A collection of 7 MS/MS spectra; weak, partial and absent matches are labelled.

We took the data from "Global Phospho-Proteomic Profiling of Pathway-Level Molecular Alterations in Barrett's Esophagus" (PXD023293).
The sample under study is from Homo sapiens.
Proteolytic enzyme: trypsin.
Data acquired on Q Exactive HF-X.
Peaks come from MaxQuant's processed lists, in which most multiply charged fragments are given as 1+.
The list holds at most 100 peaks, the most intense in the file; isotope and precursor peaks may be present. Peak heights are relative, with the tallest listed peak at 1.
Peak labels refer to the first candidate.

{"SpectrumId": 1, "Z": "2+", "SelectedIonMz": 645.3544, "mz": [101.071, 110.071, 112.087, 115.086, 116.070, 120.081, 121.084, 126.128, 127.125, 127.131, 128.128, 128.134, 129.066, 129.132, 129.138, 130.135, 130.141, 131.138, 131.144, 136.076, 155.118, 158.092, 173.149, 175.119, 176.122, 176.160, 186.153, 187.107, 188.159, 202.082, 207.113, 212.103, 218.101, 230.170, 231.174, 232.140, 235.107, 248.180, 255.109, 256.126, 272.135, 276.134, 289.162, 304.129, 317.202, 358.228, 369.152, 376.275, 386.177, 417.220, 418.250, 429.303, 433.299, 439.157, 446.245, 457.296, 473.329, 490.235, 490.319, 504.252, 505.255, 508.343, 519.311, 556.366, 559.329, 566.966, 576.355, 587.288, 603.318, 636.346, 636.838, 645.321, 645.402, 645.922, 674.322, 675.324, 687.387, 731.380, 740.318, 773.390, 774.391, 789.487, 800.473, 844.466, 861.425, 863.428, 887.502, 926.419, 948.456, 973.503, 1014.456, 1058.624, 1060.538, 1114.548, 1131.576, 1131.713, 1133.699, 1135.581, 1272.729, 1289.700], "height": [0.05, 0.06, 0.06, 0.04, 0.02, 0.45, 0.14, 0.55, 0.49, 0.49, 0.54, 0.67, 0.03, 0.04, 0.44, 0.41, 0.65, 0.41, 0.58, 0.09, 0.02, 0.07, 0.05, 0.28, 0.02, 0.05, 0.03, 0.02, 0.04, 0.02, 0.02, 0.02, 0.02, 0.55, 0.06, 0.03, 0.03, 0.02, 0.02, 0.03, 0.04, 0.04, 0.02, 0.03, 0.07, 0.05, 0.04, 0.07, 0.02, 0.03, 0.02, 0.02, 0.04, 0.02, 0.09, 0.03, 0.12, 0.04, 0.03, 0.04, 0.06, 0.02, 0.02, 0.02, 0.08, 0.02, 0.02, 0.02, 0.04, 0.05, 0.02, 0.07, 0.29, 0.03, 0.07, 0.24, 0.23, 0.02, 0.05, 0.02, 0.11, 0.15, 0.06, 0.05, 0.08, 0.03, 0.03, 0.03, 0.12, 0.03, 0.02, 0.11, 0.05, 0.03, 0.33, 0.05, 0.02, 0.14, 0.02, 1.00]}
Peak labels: 101.071 [immonium Q], 112.087 [immonium R-NH3], 126.128 [tag reporter], 127.125 [tag reporter], 127.131 [tag reporter], 128.128 [tag reporter], 128.134 [tag reporter], 129.132 [tag reporter], 129.138 [tag reporter], 130.135 [tag reporter], 130.141 [tag reporter], 131.138 [tag reporter], 131.144 [tag reporter], 158.092 [y1-NH3], 175.119 [y1], 176.122 [y1 isotope], 230.170 [cleaved tag], 231.174 [cleaved tag isotope], 272.135 [y2-NH3], 289.162 [y2], 317.202 [b1], 386.177 [y3-NH3], 418.250 [a2], 446.245 [b2], 490.235 [y4], 559.329 [b3], 603.318 [y5], 636.346 [p-H2O^2+], 636.838 [p-NH3^2+], 687.387 [b4], 731.380 [y6], 800.473 [b5], 844.466 [y7], 887.502 [b6], 973.503 [y8], 1289.700 [p]
Call: [TMT6plex]-SQ[Deamidated]LQISNNR
Estimated confidence: very strong
Other possibilities: none found
Explained intensity: 67%
Bond coverage: 8 of 8
Protein: Desmoplakin (DSP, P15924)

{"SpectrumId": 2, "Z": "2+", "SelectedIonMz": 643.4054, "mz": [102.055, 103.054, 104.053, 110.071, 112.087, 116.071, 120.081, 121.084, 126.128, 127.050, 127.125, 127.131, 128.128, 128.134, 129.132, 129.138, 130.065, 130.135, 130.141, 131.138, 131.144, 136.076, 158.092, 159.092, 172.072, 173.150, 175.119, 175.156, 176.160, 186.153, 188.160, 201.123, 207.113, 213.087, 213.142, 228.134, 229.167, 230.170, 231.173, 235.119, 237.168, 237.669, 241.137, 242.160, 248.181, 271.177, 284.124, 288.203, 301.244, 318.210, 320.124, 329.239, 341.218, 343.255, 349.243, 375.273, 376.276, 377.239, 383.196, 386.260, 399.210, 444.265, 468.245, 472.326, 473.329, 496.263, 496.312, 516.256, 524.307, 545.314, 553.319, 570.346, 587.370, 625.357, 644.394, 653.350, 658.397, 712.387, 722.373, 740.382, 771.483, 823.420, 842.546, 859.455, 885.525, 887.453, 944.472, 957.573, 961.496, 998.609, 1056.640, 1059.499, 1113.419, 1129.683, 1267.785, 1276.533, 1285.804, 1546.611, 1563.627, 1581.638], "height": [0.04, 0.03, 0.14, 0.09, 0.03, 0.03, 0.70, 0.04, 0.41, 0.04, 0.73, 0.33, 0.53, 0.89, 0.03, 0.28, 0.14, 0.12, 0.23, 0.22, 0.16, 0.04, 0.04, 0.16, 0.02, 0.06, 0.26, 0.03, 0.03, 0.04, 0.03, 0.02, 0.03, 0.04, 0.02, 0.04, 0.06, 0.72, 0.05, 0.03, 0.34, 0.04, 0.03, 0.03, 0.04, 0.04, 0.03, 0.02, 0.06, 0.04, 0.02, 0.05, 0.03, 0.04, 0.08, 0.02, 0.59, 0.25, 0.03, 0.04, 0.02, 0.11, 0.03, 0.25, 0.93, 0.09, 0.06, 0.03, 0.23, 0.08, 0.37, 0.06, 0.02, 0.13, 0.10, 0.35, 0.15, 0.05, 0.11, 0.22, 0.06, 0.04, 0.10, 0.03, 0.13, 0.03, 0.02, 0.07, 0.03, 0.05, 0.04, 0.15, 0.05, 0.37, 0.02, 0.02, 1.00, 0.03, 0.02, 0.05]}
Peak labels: 112.087 [immonium R-NH3], 126.128 [tag reporter], 127.125 [tag reporter], 127.131 [tag reporter], 128.128 [tag reporter], 128.134 [tag reporter], 129.132 [tag reporter], 129.138 [tag reporter], 130.135 [tag reporter], 130.141 [tag reporter], 131.138 [tag reporter], 131.144 [tag reporter], 158.092 [y1-NH3], 175.119 [y1], 230.170 [cleaved tag], 231.173 [cleaved tag isotope], 271.177 [y2-NH3], 288.203 [y2], 301.244 [a1], 329.239 [b1], 444.265 [b2], 545.314 [b3], 658.397 [b4], 771.483 [b5], 842.546 [y7], 885.525 [b6], 957.573 [y8], 998.609 [b7], 1285.804 [p]
Call: [TMT6plex]-VDTILNLIR
Estimated confidence: strong
Other possibilities: none found
Explained intensity: 48%
Bond coverage: 8 of 8

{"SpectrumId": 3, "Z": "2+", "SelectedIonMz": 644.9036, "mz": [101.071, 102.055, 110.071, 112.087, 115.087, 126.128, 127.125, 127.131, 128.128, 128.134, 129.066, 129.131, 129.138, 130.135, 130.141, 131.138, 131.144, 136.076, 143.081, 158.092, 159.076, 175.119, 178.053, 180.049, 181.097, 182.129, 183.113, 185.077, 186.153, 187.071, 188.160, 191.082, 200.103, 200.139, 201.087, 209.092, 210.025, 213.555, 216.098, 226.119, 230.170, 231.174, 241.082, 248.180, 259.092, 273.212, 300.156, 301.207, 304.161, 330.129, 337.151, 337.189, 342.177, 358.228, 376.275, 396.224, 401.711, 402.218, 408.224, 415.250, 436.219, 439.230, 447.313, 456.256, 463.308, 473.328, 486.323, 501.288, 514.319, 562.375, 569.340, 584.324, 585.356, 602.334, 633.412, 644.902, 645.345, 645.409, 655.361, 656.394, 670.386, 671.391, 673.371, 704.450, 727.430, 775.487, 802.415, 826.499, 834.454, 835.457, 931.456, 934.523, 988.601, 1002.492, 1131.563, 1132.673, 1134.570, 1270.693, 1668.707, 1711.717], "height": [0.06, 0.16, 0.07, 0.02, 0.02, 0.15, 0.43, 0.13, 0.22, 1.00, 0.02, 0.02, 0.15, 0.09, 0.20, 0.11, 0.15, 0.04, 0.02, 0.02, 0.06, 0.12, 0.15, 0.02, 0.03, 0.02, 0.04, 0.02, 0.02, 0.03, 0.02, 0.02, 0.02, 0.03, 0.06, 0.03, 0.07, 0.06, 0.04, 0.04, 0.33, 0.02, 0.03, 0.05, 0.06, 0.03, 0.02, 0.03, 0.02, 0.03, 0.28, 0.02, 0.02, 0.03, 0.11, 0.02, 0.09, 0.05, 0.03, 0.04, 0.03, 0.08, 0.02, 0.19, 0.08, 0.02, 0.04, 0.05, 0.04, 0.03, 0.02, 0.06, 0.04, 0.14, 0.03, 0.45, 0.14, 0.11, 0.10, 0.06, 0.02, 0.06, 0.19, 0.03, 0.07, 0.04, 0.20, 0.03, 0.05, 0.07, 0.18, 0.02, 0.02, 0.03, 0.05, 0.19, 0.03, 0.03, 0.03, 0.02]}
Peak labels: 126.128 [tag reporter], 127.125 [tag reporter], 127.131 [tag reporter], 128.128 [tag reporter], 128.134 [tag reporter], 129.131 [tag reporter], 129.138 [tag reporter], 130.135 [tag reporter], 130.141 [tag reporter], 131.138 [tag reporter], 131.144 [tag reporter], 230.170 [cleaved tag], 231.174 [cleaved tag isotope], 273.212 [a1], 301.207 [b1], 358.228 [b2], 376.275 [y1], 415.250 [b3], 463.308 [y2], 486.323 [a4], 514.319 [b4], 562.375 [y3], 585.356 [b5], 633.412 [y4], 644.902 [p^2+], 645.409 [p^2+ isotope], 656.394 [b6], 704.450 [y5], 727.430 [b7], 775.487 [y6], 826.499 [b8], 988.601 [y9]
Call: [TMT6plex]-AGGVAAAVSK[TMT6plex]
Estimated confidence: strong
Other possibilities: none found
Explained intensity: 51%
Bond coverage: 9 of 9

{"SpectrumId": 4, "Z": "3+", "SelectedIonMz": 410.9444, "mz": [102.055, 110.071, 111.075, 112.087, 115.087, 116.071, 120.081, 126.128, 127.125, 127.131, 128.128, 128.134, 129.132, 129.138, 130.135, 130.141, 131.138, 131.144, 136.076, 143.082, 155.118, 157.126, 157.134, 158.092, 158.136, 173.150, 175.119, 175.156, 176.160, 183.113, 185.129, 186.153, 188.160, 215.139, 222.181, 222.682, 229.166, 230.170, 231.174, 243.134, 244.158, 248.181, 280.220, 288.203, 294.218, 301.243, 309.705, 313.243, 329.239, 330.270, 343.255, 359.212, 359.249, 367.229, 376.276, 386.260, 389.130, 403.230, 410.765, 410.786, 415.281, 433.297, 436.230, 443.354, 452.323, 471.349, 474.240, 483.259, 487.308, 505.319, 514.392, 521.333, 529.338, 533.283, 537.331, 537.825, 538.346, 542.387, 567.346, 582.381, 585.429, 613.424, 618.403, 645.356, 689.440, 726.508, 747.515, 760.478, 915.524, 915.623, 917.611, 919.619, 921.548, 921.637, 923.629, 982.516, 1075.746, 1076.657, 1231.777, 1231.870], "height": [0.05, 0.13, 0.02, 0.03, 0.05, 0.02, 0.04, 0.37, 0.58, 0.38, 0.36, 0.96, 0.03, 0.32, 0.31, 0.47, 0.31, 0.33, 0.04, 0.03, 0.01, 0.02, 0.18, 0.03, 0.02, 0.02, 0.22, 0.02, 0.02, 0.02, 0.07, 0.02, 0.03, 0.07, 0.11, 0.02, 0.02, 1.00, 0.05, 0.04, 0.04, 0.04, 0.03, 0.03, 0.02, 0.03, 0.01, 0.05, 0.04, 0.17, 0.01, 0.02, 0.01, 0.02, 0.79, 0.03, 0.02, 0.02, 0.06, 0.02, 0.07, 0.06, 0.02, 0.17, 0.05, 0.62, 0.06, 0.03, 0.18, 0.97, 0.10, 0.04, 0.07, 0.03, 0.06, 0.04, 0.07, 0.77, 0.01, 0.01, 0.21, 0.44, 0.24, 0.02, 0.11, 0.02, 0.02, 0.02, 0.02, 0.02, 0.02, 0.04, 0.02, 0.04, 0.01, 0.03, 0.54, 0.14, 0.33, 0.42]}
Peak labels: 102.055 [immonium E], 115.087 [internal AA-CO], 126.128 [tag reporter], 127.125 [tag reporter], 127.131 [tag reporter], 128.128 [tag reporter], 128.134 [tag reporter], 129.132 [tag reporter], 129.138 [tag reporter], 130.135 [tag reporter], 130.141 [tag reporter], 131.138 [tag reporter], 131.144 [tag reporter], 143.082 [internal AA], 157.134 [internal LA-CO], 158.136 [internal LA-CO isotope], 185.129 [internal LA], 215.139 [internal LE-CO], 230.170 [cleaved tag], 231.174 [cleaved tag isotope], 243.134 [internal LE], 244.158 [y2-H2O^2+], 309.705 [y3^2+], 330.270 [a1], 359.249 [y1-NH3], 376.276 [y1], 443.354 [a2], 471.349 [b2], 487.308 [y2-H2O], 505.319 [y2], 514.392 [a3], 542.387 [b3], 585.429 [a4], 613.424 [b4], 618.403 [y3], 689.440 [y4], 726.508 [b5], 760.478 [y5]
Call: K[TMT6plex]LAALEK[TMT6plex]
Estimated confidence: moderate
Other possibilities: none found

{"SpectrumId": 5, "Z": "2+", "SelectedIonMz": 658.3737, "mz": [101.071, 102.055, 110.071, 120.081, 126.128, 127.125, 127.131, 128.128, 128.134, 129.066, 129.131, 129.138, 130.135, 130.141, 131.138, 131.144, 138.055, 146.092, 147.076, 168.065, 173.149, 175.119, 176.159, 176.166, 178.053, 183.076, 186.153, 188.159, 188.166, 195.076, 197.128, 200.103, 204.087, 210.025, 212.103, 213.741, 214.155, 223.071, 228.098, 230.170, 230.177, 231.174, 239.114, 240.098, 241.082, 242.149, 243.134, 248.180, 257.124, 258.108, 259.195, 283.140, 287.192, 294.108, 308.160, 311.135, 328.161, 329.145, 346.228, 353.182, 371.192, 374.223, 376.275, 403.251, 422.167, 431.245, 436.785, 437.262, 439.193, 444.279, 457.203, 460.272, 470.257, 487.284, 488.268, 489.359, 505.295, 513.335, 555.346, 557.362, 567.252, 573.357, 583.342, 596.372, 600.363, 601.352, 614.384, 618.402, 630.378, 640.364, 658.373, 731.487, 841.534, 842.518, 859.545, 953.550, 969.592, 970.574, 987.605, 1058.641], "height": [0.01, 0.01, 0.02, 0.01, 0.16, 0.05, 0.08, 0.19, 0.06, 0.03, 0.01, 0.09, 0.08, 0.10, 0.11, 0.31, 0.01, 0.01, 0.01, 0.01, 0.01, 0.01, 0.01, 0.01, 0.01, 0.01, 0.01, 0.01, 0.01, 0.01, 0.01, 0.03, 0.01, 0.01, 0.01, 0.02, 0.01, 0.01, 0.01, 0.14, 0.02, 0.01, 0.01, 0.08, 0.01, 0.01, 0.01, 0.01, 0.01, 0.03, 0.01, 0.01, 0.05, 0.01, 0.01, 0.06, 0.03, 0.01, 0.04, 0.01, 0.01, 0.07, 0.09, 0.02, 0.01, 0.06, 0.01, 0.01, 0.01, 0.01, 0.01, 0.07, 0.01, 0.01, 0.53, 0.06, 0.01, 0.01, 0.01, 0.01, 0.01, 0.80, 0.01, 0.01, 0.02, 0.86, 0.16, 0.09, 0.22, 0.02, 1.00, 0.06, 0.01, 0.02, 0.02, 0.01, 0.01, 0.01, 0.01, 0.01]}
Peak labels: 101.071 [immonium Q], 102.055 [a1], 126.128 [tag reporter], 127.125 [tag reporter], 127.131 [tag reporter], 128.128 [tag reporter], 128.134 [tag reporter], 129.131 [tag reporter], 129.138 [tag reporter], 130.135 [tag reporter], 130.141 [tag reporter], 131.138 [tag reporter], 131.144 [tag reporter], 230.170 [cleaved tag], 231.174 [cleaved tag isotope], 240.098 [b2-H2O], 241.082 [b2-NH3], 258.108 [b2], 311.135 [b3-H2O], 329.145 [b3], 376.275 [y1], 439.193 [b4-H2O], 457.203 [b4], 489.359 [y2], 567.252 [b5-H2O], 618.402 [y3], 658.373 [p^2+], 731.487 [y4], 841.534 [y5-H2O], 842.518 [y5-NH3], 859.545 [y5], 969.592 [y6-H2O], 970.574 [y6-NH3], 987.605 [y6], 1058.641 [y7]
Call: EQAQQIELK[TMT6plex]
Estimated confidence: strong
Other possibilities: none found
Explained intensity: 47%
Bond coverage: 7 of 8
Protein: Presequence protease, mitochondrial (PITRM1, Q5JRX3)

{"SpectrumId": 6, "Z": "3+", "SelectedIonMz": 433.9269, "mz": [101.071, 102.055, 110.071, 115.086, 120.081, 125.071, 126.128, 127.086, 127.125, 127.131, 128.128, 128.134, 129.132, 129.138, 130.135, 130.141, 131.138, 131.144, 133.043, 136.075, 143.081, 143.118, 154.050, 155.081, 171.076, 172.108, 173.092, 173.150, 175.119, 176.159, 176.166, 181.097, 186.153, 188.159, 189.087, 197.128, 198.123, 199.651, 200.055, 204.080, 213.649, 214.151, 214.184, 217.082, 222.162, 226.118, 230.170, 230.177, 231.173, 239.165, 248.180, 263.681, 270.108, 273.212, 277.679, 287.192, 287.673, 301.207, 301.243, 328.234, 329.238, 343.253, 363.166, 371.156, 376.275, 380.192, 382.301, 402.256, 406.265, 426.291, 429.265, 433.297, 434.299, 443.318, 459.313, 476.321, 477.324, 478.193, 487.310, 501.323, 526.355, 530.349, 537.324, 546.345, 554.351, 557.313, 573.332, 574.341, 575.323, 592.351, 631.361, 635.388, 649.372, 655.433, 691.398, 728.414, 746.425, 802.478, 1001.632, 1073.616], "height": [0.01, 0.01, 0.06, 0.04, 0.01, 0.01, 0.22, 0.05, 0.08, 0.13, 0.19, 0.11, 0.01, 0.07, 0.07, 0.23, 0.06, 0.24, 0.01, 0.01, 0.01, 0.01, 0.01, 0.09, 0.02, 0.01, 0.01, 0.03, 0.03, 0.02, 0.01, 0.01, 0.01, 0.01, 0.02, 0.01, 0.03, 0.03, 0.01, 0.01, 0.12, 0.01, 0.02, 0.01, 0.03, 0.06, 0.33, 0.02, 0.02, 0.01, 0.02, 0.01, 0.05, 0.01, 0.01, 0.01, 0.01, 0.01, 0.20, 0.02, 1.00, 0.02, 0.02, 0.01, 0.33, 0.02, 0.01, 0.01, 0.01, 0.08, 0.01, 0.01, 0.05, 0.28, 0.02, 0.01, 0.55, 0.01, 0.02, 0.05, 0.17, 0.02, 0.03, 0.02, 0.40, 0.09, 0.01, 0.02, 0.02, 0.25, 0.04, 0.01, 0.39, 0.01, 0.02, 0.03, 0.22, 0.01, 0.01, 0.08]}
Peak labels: 101.071 [immonium Q], 126.128 [tag reporter], 127.086 [internal PG-CO], 127.125 [tag reporter], 127.131 [tag reporter], 128.128 [tag reporter], 128.134 [tag reporter], 129.132 [tag reporter], 129.138 [tag reporter], 130.135 [tag reporter], 130.141 [tag reporter], 131.138 [tag reporter], 131.144 [tag reporter], 155.081 [internal PG], 189.087 [internal N[Deamidated]T-CO], 198.123 [internal PQ-CO], 217.082 [internal N[Deamidated]T], 226.118 [internal PQ], 230.170 [cleaved tag], 231.173 [cleaved tag isotope], 239.165 [y2^2+], 270.108 [internal PGN[Deamidated]], 287.673 [y3-H2O^2+], 301.243 [a1], 329.238 [b1], 371.156 [internal PGN[Deamidated]T], 376.275 [y1], 380.192 [internal PQPG], 426.291 [b2], 459.313 [y2-H2O], 477.324 [y2], 526.355 [a3], 537.324 [b3-NH3], 554.351 [b3], 574.341 [y3-H2O], 575.323 [y3-NH3], 592.351 [y3], 631.361 [y4-H2O], 649.372 [y4], 691.398 [b5-NH3], 728.414 [y5-H2O], 746.425 [y5]
Call: [TMT6plex]-VPQPGN[Deamidated]TK[TMT6plex]
Estimated confidence: very strong
Other possibilities: none found
Explained intensity: 80%
Bond coverage: 7 of 7
Protein: Small proline-rich protein 3 (SPRR3, Q9UBC9)

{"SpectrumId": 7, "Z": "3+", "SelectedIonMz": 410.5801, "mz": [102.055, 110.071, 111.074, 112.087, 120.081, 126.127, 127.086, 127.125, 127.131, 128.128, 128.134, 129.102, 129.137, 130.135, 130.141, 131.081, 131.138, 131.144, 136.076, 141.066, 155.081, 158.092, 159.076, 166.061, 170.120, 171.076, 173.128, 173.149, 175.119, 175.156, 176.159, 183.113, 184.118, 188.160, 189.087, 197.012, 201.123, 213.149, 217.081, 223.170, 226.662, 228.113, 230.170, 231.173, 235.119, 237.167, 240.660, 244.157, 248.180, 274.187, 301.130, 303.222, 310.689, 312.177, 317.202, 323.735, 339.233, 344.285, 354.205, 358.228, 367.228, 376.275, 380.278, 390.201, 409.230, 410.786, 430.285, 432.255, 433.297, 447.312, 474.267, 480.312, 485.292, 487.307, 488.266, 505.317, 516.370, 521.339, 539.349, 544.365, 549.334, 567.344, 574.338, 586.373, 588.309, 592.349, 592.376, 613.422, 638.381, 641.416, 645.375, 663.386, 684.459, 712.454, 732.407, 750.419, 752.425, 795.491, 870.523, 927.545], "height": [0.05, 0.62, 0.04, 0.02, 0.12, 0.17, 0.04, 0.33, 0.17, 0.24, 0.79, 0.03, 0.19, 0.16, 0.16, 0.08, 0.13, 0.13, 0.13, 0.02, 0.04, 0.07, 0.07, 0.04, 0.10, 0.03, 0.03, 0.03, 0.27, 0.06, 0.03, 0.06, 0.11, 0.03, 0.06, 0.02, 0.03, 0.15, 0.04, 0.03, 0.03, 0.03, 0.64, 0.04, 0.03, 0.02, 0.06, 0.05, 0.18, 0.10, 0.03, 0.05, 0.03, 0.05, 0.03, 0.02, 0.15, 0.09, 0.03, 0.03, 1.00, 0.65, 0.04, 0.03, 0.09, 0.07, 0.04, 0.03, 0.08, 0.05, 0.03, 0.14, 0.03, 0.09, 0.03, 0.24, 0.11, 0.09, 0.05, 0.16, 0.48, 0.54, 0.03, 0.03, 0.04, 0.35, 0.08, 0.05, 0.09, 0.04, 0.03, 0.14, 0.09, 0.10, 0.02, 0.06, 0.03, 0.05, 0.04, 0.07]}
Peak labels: 110.071 [immonium H], 111.074 [immonium H isotope], 126.127 [tag reporter], 127.125 [tag reporter], 127.131 [tag reporter], 128.128 [tag reporter], 128.134 [tag reporter], 129.137 [tag reporter], 130.135 [tag reporter], 130.141 [tag reporter], 131.081 [internal SA-CO], 131.138 [tag reporter], 131.144 [tag reporter], 141.066 [internal SA-H2O], 159.076 [internal SA], 173.128 [internal LS-CO], 183.113 [internal LS-H2O], 184.118 [b1^2+], 189.087 [internal SQ[Deamidated]-CO], 201.123 [internal LS], 217.081 [internal SQ[Deamidated]], 230.170 [cleaved tag], 231.173 [cleaved tag isotope], 240.660 [b2^2+], 310.689 [b4-H2O^2+], 339.233 [a1], 354.205 [b5-H2O^2+], 367.228 [b1], 376.275 [y1], 432.255 [y6^2+], 480.312 [b2], 487.307 [y2-H2O], 505.317 [y2], 539.349 [a3], 549.334 [b3-H2O], 567.344 [b3], 574.338 [y3-H2O], 592.349 [y3], 638.381 [b4], 645.375 [y4-H2O], 663.386 [y4], 732.407 [y5-H2O], 750.419 [y5]
Call: [TMT6plex]-HLSASQ[Deamidated]K[TMT6plex]
Estimated confidence: very strong
Other possibilities: none found
Explained intensity: 71%
Bond coverage: 6 of 6
Protein: Cytochrome c oxidase subunit 4 isoform 1, mitochondrial (COX4I1, P13073)